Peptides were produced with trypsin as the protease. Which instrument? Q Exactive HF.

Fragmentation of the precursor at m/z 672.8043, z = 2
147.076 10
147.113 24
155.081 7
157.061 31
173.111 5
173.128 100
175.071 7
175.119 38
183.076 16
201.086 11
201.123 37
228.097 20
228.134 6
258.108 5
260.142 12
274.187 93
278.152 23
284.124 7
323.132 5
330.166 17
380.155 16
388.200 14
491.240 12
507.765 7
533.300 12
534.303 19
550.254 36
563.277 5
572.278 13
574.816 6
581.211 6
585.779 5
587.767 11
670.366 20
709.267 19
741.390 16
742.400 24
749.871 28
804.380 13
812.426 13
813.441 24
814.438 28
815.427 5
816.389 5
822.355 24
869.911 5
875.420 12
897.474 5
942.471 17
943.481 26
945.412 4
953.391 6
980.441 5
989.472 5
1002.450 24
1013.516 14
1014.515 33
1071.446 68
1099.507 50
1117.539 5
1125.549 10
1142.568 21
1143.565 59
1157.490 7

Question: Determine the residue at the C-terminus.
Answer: K, that is, lysine.

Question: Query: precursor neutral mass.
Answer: A neutral mass of 1343.594 Da follows from (m/z − 1.00728) × 2.

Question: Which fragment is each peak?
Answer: y1 +K = 147.113 | y2 +M = 278.152 | y6 = 816.389 | y7 +E = 945.412 | y8 +G = 1002.450 | y9 +P = 1099.507 | y9 2+ = 550.254 | y10 2+ +A = 585.779 | b2 +SS = 175.071 | y2-H2O = 260.142 | b2-H2O = 157.061 | b3-H2O = 228.097 | a2 = 147.076

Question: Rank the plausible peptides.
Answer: SSAPGEC(cam)HQIMK (confidence 0.99)

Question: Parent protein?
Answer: Microtubule-actin cross-linking factor 1, isoforms 1/2/3/4/5 (MACF1, Q9UPN3), residues 980 to 991.